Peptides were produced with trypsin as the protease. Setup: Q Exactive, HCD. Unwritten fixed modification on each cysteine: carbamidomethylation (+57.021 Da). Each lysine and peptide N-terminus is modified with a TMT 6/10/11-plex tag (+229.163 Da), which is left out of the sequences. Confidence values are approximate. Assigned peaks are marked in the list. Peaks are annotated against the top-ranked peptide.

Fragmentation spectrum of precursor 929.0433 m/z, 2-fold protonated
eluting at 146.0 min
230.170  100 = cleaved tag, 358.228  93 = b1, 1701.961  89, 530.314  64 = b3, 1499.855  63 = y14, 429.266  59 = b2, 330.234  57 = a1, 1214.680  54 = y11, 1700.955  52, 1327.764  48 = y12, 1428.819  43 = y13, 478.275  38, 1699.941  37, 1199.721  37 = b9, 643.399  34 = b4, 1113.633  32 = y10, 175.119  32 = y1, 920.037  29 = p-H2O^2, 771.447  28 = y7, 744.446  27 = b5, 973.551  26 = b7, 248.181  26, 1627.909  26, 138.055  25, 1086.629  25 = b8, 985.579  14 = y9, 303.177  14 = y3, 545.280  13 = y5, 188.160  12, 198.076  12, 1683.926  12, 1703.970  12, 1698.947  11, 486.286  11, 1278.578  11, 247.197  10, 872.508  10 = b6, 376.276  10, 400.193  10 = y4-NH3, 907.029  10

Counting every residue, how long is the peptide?
The peptide has 15 residues.

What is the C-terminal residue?
Arginine [R].

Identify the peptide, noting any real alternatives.
QATLTQTLLIQNGAR
Assignment confidence: 99%